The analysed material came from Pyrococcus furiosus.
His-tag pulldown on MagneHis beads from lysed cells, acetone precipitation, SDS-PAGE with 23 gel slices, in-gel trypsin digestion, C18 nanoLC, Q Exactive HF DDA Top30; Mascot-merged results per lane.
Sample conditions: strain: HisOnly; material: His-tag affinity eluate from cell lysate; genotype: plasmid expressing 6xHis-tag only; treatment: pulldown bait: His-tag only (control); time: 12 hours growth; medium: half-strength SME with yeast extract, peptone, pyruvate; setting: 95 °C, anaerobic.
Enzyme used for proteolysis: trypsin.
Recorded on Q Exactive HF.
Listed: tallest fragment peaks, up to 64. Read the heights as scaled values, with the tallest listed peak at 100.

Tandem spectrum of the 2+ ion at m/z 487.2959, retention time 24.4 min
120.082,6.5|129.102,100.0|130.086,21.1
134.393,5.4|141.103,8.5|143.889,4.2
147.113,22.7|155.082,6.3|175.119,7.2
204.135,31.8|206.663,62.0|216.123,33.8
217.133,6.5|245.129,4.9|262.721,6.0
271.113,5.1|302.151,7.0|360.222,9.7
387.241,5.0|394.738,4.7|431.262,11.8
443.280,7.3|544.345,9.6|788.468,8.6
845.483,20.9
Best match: KGPFLAGVGK
Confidence in the match: 99%
Runners-up: none
Modifications: none; Matched intensity: 61%; Precursor neutral mass: 972.577 Da
Assignments: imm F = 120.082; y1-H2O = 129.102; y1-NH3 = 130.086; y1 = 147.113; y2 = 204.135; internal-GPF = 302.151; y4 = 360.222; y8²⁺ = 394.738; y5 = 431.262; y6 = 544.345; y8 = 788.468; y9 = 845.483